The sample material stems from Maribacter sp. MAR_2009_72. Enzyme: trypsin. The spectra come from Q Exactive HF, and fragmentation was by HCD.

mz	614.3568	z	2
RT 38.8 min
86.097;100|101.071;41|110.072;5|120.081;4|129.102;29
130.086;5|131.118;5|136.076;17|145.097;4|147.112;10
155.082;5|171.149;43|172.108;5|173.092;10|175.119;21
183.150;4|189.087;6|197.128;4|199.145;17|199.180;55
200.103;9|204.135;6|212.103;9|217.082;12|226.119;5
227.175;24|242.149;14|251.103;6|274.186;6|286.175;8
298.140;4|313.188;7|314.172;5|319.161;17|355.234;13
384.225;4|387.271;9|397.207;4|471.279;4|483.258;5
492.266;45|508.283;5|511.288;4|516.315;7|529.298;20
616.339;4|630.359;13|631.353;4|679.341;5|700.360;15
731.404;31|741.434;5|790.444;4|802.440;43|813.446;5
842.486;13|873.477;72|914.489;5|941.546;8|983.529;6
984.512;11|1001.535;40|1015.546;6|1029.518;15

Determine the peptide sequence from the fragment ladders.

In neutral form, the 2+ precursor at m/z 614.3568 has a mass of 1226.699 Da.

y-ion ladder, read starting at the C-terminus, from H2O plus a proton (19.018):
y1 175.119: +156.101 = R
y2 274.186: +99.067 = V
y3 387.271: +113.085 = L/I
y4 516.315: +129.044 = E
y5 630.359: +114.044 = N
y6 731.404: +101.045 = T
y7 802.440: +71.036 = A
y8 873.477: +71.037 = A
y9 1001.535: +128.058 = Q
Remaining mass between the last y ion and MH+: 226.17 = possibly L/I + L/I

From the N-terminus, the b series, with one proton (1.007) as its origin:
b2 227.175: +226.168 = possibly L/I + L/I
b3 355.234: +128.059 = Q

Combined: [gap 226.168]QAATNELVR. These steps give only the mass of each gap. Mass does not tell L from I, so L stands for either.

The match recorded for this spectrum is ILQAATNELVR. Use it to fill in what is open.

226.168 Da is IL, whose residues add up to 226.168.
Its calculated mass is 1226.698 Da, and the precursor gives 1226.699.

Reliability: 0.99
Labelled peaks: 86.10 Imm-L/I, 101.07 Imm-Q, 145.10 internal-AT-28, 155.08 internal-AT-18, 172.11 internal-QA-28, 173.09 internal-AT, 175.12 y1, 199.18 a2, 200.10 internal-QA, 227.18 b2, 242.15 internal-LQ, 274.19 y2, 313.19 internal-LQA, 355.23 b3, 384.23 internal-LQAA, 387.27 y3, 492.27 y9-18^2+, 516.32 y4, 630.36 y5, 731.40 y6, 802.44 y7, 873.48 y8, 983.53 y9-18, 984.51 y9-17, 1001.54 y9